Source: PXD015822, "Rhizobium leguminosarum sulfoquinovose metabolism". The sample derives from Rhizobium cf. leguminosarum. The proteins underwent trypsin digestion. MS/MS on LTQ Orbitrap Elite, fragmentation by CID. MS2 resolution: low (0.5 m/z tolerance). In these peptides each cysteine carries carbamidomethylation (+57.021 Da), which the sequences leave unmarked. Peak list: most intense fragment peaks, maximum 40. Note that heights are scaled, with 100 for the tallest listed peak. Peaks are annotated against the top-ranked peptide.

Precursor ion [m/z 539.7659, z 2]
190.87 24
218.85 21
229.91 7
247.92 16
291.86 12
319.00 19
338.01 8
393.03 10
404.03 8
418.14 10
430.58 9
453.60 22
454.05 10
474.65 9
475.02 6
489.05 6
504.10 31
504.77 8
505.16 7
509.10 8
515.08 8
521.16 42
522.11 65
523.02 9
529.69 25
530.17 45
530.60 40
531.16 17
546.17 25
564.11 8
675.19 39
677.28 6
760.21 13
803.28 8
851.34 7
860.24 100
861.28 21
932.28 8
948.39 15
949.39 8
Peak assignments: 319.00 (y3 +GDK), 418.14 (y4 +V), 489.05 (y5 +A), 546.17 (y6 +G), 675.19 (y7 +E), 338.01 (y7^2+), 803.28 (y8 +Q), 860.24 (y9 +G), 430.58 (y9^2+), 504.10 (y10^2+ +F), 218.85 (b2 +AF), 404.03 (b4 +GQ), 760.21 (b8), 932.28 (b10 +GD), 393.03 (y8-H2O^2+), 515.08 (b5-H2O), 190.87 (a2), 247.92 (a3), 530.60 (p-H2O^2+), 861.28 (y9 M+1)
Interpretation: AFGQEGAVGDK
P(correct): 90%
Mass error: +7.6 ppm
Explained intensity: 56%
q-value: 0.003
Neutral mass: 1077.517 Da
Residues whose order the peaks leave open: G9-D10